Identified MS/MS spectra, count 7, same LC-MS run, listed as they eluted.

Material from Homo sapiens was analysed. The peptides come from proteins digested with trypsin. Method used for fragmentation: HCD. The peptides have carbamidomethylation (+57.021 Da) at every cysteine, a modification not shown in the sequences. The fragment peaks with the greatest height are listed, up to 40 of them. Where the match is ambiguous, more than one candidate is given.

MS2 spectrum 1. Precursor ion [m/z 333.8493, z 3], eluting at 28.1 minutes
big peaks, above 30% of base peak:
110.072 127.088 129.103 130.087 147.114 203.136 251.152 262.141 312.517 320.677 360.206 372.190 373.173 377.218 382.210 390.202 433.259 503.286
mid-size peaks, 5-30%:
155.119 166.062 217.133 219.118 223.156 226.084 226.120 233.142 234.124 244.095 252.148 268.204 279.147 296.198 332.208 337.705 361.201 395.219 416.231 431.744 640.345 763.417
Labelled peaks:
147.114  y1 +K
262.141  y2 +D
390.202  y3 +Q
503.286  y4 +I
252.148  y4²⁺
640.345  y5 +H
320.677  y5²⁺
377.218  y6²⁺ +L
129.103  y1-H2O
130.087  y1-NH3
372.190  y3-H2O
373.173  y3-NH3
296.198  b3-CH4SO
433.259  b4-CH4SO
219.118  a2
312.517  precursor-CH4SO³⁺
223.156  int LH-CO
244.095  int QD
251.152  int LH
110.072  Imm-H
Likeliest peptide: M(+15.99)VLHIQDK
Confidence in the match: confident, 99%
Theoretical neutral mass: 998.5219 Da | Cleavages seen: 6 of 7 | Taxon: Homo sapiens

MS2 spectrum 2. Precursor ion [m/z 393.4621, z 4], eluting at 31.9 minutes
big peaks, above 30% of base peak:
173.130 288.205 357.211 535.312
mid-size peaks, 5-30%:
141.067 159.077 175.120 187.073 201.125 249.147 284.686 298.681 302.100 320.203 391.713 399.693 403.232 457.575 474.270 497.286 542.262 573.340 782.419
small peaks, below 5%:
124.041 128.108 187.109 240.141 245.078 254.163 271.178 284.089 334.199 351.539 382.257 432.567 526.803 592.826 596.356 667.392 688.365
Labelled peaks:
175.120  y1 +R
288.205  y2 +I
403.232  y3 +D
474.270  y4 +A
573.340  y5 +V
688.365  y6 +D
535.312  y9²⁺ +PRK
357.211  y9³⁺
592.826  y10²⁺ +D
457.575  y12³⁺ +GE
201.125  b2 +SL
271.178  y2-NH3
526.803  y9-NH3²⁺
173.130  a2
159.077  int GE-CO
187.073  int GE
245.078  int ED
254.163  int PR
284.089  int GED-H2O
302.100  int GED
382.257  int PRK
497.286  int DPRK
596.356  int PRKDV
667.392  int PRKDVA
Likeliest peptide: SLGEDPRKDVADIR
Confidence in the match: confident, 99%
Theoretical neutral mass: 1569.8111 Da | Cleavages seen: 9 of 13 | Taxon: Homo sapiens

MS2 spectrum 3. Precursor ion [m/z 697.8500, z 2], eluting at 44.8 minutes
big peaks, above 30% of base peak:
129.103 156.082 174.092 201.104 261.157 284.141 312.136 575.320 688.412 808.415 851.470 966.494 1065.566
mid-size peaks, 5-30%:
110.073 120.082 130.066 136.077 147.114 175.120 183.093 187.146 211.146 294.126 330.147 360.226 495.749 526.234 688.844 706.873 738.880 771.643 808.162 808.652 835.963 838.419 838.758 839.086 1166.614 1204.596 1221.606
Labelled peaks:
147.114  y1 +K
261.157  y3 +GG
360.226  y4 +V
575.320  y6 +SQ
688.412  y7 +L
851.470  y8 +Y
966.494  y9 +D
1065.566  y10 +V
1166.614  y11 +T
330.147  b2 +(+42.01)-WT
129.103  y1-H2O
312.136  b2-H2O
526.234  b4-H2O
201.104  a1
688.844  precursor-H2O²⁺
136.077  Imm-Y
Likeliest peptide: (+42.01)-WTVDYLSQVGGK
Confidence in the match: probable, 90%
Theoretical neutral mass: 1393.6878 Da | Cleavages seen: 9 of 11 | Taxon: Homo sapiens

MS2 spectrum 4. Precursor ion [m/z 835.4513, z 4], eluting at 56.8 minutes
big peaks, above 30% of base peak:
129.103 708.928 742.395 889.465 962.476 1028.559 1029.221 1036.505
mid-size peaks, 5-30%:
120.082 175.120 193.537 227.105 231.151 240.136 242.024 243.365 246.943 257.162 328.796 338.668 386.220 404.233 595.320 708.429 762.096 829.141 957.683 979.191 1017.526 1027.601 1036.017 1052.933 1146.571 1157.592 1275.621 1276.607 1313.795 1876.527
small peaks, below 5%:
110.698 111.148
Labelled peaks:
175.120  y1 +R
595.320  y5
742.395  y6 +F
889.465  y7 +F
1017.526  y8 +Q
1146.571  y9 +E
1275.621  y10 +E
962.476  y15²⁺
1036.017  y16²⁺ +F
979.191  y24³⁺
257.162  b2 +KQ
404.233  b3 +F
1027.601  b9
708.429  b12²⁺ +IKF
240.136  b2-NH3
386.220  b3-H2O
227.105  int PE
120.082  Imm-F
Likeliest peptide: KQFPLLKGDIKFPEFFKEEQFFSSVFR
Confidence in the match: probable, 90%
Theoretical neutral mass: 3337.7540 Da | Cleavages seen: 12 of 26 | Taxon: Homo sapiens

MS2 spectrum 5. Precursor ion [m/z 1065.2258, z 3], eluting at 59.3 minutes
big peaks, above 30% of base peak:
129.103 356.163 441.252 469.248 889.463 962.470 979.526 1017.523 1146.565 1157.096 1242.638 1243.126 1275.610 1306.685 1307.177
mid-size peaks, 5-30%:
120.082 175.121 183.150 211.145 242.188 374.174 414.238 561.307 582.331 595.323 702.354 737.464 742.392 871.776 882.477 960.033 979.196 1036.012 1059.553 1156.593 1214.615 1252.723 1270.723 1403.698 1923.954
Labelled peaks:
175.121  y1 +R
595.323  y5
742.392  y6 +F
889.463  y7 +F
1017.523  y8 +Q
1146.565  y9 +E
1275.610  y10 +E
1403.698  y11 +K
702.354  y11²⁺
1923.954  y15
962.470  y15²⁺
1036.012  y16²⁺ +F
1156.593  y18²⁺ +IK
1242.638  y20²⁺ +GD
1306.685  y21²⁺ +K
979.196  y24³⁺ +PLL
356.163  b3 +(-17.03)-QFP
469.248  b4 +L
582.331  b5 +L
882.477  b8 +KGD
1270.723  b11 +IKF
960.033  b16²⁺
1252.723  b11-H2O
441.252  a4
1059.553  precursor-NH3³⁺
183.150  int PL-CO
211.145  int PL
242.188  int LK
374.174  int FPE
414.238  int LKGD
120.082  Imm-F
979.526  y24³⁺ iso1
1157.096  y18²⁺ iso1
1307.177  y21²⁺ iso1
Likeliest peptide: (-17.03)-QFPLLKGDIKFPEFFKEEQFFSSVFR
Confidence in the match: confident, 99%
Theoretical neutral mass: 3192.6324 Da | Cleavages seen: 16 of 25 | Taxon: Homo sapiens

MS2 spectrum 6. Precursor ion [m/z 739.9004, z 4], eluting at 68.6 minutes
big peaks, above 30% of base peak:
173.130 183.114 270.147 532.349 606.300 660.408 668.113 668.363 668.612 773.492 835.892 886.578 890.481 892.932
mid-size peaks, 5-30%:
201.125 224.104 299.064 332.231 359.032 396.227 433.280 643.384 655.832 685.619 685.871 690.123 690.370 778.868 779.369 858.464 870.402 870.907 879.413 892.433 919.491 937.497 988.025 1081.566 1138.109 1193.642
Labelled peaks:
332.231  y3 +GKK
433.280  y4 +T
532.349  y5 +V
660.408  y6 +Q
773.492  y7 +I
886.578  y8 +L
937.497  y16²⁺
988.025  y17²⁺ +T
890.481  y23³⁺
668.113  y23⁴⁺
919.491  y24³⁺ +S
201.125  b2 +IS
643.384  y6-NH3
183.114  b2-H2O
270.147  b3-H2O
173.130  a2
396.227  int PGLQ
668.363  y23⁴⁺ iso1
668.612  y23⁴⁺ iso2
Likeliest peptide: ISSPGLQLWTHYDVMDNLLIQVTGKK
Confidence in the match: probable, 90%
Theoretical neutral mass: 2955.5528 Da | Cleavages seen: 10 of 25 | Taxon: Homo sapiens

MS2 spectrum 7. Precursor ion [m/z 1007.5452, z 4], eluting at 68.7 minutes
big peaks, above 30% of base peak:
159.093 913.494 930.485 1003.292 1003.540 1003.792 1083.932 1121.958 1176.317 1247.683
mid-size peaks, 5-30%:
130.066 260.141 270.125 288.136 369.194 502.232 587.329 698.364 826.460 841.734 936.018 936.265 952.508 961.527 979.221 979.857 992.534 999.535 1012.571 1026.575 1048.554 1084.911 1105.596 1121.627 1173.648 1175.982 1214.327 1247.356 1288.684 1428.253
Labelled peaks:
698.364  y5
826.460  y6 +K
913.494  y7 +S
1026.575  y8 +I
1173.648  y9 +F
587.329  y9²⁺
1288.684  y10 +D
930.485  y16²⁺
1048.554  y18²⁺ +HV
979.221  y26³⁺
1083.932  y29³⁺ +SQV
1121.627  y30³⁺ +L
1175.982  y31³⁺ +Y
1214.327  y32³⁺ +D
1247.356  y33³⁺ +V
288.136  b2 +WT
502.232  b4 +VD
270.125  b2-H2O
369.194  b3-H2O
260.141  a2
1003.292  precursor-NH3⁴⁺
159.093  Imm-W
1003.540  precursor-NH3⁴⁺ iso1
1003.792  precursor-NH3⁴⁺ iso2
1121.958  y30³⁺ iso1
1176.317  y31³⁺ iso1
1247.683  y33³⁺ iso1
Likeliest peptide: WTVDYLSQVGGKKEVKIHVAAVAQMDFISKNFVYR
Confidence in the match: probable, 90%
Theoretical neutral mass: 4026.1190 Da | Cleavages seen: 14 of 34 | Taxon: Homo sapiens